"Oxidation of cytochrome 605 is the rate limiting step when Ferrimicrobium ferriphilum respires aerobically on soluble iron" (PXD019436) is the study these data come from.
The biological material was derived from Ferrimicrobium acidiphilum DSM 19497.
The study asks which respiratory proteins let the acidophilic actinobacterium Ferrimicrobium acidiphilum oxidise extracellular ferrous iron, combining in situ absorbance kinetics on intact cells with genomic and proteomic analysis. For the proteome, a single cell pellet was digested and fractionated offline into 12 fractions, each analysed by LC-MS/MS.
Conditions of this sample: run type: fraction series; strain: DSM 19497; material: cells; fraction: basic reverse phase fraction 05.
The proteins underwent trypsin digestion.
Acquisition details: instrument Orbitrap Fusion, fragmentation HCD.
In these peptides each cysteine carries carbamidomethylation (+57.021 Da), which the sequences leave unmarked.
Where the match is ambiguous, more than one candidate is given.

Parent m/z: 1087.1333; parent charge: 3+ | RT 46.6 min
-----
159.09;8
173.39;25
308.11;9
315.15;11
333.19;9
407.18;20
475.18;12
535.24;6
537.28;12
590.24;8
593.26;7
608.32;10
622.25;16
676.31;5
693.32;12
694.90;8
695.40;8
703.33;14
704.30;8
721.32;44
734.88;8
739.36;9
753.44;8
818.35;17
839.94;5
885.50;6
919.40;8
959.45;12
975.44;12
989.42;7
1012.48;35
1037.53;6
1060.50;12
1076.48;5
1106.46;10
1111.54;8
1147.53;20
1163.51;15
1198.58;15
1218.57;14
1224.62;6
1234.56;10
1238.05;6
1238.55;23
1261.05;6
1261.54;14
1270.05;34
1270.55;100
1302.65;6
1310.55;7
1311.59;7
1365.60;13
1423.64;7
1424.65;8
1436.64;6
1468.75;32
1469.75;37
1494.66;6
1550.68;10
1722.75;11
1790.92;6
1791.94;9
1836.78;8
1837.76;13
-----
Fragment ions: 159.09 (imm. W); 315.15 (b2); 333.19 (y2); 407.18 (int(CFV)); 475.18 (b3); 535.24 (int(QCFV)); 537.28 (y4); 590.24 (int(PCGAGF)); 608.32 (y5); 622.25 (b4); 693.32 (a5); 721.32 (b5); 739.36 (y6); 959.45 (y8); 975.44 (y19++); 1060.50 (y9); 1106.46 (b9); 1147.53 (y10); 1218.57 (y11); 1238.05 (y25-CH4SO++); 1261.05 (y25-H2O++); 1261.54 (y25-NH3++); 1270.05 (y25++); 1270.55 (y25++ iso1); 1310.55 (b11); 1365.60 (y12); 1423.64 (b12); 1424.65 (b12 iso1); 1436.64 (y13); 1550.68 (y15); 1722.75 (y17); 1836.78 (y18)
Putative peptide: WQCFVPCGAGFLNGN(+0.98)GGAM(+15.99)ASTGYMAGFWK (prob. 70%) / WQCFVPCGAGFLN(+0.98)GNGGAM(+15.99)ASTGYMAGFWK (prob. 25%)
The peaks do not settle the modification site.
Organism: Ferrimicrobium acidiphilum